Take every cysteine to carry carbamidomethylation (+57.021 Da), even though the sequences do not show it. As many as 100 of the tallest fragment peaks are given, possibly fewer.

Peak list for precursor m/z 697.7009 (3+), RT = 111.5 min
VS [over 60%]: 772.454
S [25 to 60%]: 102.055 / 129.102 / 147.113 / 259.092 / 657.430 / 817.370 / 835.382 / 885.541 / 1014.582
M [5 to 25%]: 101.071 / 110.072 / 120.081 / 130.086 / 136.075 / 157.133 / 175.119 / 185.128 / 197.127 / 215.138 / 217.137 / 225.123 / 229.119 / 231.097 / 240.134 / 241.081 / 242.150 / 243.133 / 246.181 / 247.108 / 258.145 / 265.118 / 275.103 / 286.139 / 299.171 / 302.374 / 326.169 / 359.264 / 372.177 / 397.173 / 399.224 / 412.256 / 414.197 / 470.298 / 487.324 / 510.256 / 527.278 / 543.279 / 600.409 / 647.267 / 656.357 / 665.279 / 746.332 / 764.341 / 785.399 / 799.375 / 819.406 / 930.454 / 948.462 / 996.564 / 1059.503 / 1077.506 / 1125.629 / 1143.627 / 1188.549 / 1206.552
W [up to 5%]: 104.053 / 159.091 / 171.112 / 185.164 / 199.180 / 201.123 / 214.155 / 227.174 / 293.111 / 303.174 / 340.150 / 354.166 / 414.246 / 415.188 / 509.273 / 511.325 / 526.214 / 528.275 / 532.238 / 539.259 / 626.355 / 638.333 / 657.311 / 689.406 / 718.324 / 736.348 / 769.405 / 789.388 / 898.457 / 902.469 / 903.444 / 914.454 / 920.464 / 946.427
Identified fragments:
147.113 → y1
246.181 → y2
359.264 → y3
487.324 → y4
600.409 → y5
657.430 → y6
772.454 → y7
885.541 → y8
1014.582 → y9
1143.627 → y10
293.111 → b2
665.279 → b5
764.341 → b6
835.382 → b7
948.462 → b8
1077.506 → b9
539.259 → b9^2
1206.552 → b10
129.102 → y1-18
130.086 → y1-17
470.298 → y4-17
996.564 → y9-18
1125.629 → y10-18
275.103 → b2-18
532.238 → b4-18
647.267 → b5-18
817.370 → b7-18
930.454 → b8-18
1059.503 → b9-18
1188.549 → b10-18
914.454 → b16-18^2
102.055 → a1
265.118 → a2
736.348 → a6
920.464 → a8
157.133 → internal-AI-28
171.112 → internal-VA
185.128 → internal-AI
201.123 → internal-ID-28
214.155 → internal-LQ-28
215.138 → internal-IE-28
225.123 → internal-IE-18
229.119 → internal-ID
231.097 → internal-EE-28
240.134 → internal-EK-18
241.081 → internal-EE-18
242.150 → internal-LQ
243.133 → internal-IE
258.145 → internal-EK
259.092 → internal-EE
286.139 → internal-DVA
299.171 → internal-GLQ
354.166 → internal-IEE-18
372.177 → internal-IEE
399.224 → internal-DVAI
412.256 → internal-GLQL
414.197 → internal-DGLQ
415.188 → internal-EIDG
101.071 → imm. Q
136.075 → imm. Y
Candidate: EYEKDVAIEEIDGLQLVK
How sure: 99%
Lower-ranked matches: none
Modified residues: none | Formula: C93H151N21O33 | Calculated monoisotopic mass: 2090.0783 Da | Precursor mass error: +1.2 ppm | Matched intensity: 78% | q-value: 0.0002 | Observed mass: 2090.081 Da | Residues whose order the peaks leave open: E1-Y2, E3-D5

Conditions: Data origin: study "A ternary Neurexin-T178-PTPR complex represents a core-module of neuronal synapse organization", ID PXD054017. Species in the dataset: Mus musculus and Rattus norvegicus. Conditions of this sample: material: brain membrane fraction; treatment: none (input membranes); method: Q Exactive HF-X, HCD top25. For digestion, trypsin was used. Method used for fragmentation: HCD.